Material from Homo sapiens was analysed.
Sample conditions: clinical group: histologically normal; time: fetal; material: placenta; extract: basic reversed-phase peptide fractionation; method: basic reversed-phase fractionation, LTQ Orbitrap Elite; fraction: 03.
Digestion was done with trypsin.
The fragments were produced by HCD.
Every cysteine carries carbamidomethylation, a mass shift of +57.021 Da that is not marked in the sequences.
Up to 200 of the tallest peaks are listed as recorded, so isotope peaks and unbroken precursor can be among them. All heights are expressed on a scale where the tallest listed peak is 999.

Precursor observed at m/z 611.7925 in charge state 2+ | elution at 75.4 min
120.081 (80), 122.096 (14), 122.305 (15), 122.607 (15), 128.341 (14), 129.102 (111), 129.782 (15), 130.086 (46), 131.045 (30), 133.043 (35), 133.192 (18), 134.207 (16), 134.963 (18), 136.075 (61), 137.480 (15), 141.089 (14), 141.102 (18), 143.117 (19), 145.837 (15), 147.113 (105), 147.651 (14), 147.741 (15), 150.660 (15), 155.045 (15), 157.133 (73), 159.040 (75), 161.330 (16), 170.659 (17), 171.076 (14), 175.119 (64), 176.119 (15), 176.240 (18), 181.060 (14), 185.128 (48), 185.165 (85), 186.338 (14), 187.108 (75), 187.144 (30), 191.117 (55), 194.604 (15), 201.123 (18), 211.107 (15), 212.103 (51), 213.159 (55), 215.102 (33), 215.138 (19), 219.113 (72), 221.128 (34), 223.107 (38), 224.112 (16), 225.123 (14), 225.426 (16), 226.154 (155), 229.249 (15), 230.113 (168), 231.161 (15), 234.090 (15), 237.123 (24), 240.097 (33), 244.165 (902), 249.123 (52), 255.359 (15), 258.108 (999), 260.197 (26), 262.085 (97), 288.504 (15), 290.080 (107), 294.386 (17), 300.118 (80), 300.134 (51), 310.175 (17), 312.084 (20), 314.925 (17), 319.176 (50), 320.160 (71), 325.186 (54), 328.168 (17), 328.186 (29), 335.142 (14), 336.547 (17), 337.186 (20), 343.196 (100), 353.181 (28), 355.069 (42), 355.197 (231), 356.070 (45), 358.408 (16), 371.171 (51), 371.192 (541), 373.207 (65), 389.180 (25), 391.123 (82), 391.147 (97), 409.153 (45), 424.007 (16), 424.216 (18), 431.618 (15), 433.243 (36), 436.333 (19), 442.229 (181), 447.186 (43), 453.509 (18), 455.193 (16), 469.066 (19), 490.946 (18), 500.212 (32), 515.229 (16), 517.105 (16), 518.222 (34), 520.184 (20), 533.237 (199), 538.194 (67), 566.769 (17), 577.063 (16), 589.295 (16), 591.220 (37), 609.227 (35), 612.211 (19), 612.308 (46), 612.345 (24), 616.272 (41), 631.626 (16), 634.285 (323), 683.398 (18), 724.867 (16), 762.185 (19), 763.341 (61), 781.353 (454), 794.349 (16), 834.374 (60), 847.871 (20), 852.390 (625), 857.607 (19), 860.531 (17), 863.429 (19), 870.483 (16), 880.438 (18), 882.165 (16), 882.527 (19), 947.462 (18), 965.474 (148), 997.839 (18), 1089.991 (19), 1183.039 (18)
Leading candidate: [Carbamyl]-DVLAFTCEPK
Posterior probability: 99%
Other candidates: none in contention
Mods: carbamylation on the N-terminus
Calculated mass: 1221.5700 Da
Share of listed intensity explained: 73%
Cleavages seen: 9 of 9
Order not fixed by the main ion series: none
Matched peaks: 258.108 is b2, 244.165 is y2, 852.390 is y7, 371.192 is b3, 781.353 is y6, 634.285 is y5, 355.197 is y3-H2O, 533.237 is y4, 442.229 is b4, 230.113 is a2, 226.154 is y2-H2O, 965.474 is y8, 129.102 is y1-H2O, 290.080 is int. CE, 147.113 is y1, 343.196 is a3, 262.085 is int. TC, 185.165 is int. VL-CO, 120.081 is immonium F, 159.040 is b1, 157.133 is int. LA-CO, 219.113 is int. AF, 320.160 is int. AFT, 538.194 is int. FTCE, 373.207 is y3, 763.341 is y6-H2O, 834.374 is y7-H2O, 191.117 is int. AF-CO, 213.159 is int. VL, 249.123 is int. FT, 185.128 is int. LA, 130.086 is y1-NH3, 409.153 is int. FTC, 616.272 is y5-H2O, 433.243 is int. LAFT, 133.043 is immonium C(cam), 221.128 is int. FT-CO, 240.097 is b2-H2O, 131.045 is a1, 353.181 is b3-H2O, 947.462 is y8-H2O, 424.216 is b4-H2O, 515.229 is y4-H2O, 589.295 is b5, 234.090 is int. TC-CO